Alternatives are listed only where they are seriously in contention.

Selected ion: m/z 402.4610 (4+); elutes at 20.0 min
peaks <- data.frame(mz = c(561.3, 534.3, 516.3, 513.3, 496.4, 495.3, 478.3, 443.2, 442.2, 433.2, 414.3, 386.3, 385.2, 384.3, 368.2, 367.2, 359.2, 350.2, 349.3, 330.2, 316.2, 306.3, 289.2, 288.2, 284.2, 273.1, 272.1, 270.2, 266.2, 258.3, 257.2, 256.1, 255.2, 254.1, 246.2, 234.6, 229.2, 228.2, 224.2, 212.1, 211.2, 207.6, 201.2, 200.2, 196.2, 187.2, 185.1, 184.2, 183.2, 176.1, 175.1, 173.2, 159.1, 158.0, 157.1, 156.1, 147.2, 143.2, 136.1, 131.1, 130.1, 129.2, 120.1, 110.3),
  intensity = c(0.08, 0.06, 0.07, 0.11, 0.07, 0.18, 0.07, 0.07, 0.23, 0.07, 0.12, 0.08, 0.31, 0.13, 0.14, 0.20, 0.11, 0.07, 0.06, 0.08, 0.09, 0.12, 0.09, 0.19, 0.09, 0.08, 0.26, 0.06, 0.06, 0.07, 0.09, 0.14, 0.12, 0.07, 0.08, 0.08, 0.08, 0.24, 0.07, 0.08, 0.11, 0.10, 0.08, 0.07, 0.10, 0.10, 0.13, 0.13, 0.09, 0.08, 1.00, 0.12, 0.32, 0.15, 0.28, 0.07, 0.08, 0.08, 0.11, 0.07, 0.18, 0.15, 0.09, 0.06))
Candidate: RVWVSNPSWPNHK
Estimated confidence: secure
Formula: C74H107N23O18
Theoretical neutral mass: 1605.8164 Da
Matched intensity: 20%
Bond coverage: 6 of 12
From protein: Aspartate aminotransferase (aspC, P00509)
Species: Escherichia coli
Residues the ladder does not order: R1-V2, V4-N6, P7-W9, P10-N11
Ions assigned: 147.2: y1; 284.2: y2; 495.3: y4; 433.2: y7++; 256.1: b2; 442.2: b3; 266.2: y2-H2O; 228.2: a2; 414.3: a3; 159.1: imm. W; 443.2: b3 iso1; 496.4: y4 iso1

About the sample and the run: Species: Escherichia coli. Digestion was done with trypsin. The mass spectrometer used was Orbitrap Fusion Lumos, with HCD as the fragmentation method. Fragment masses are of low resolution, good to about 0.5 m/z.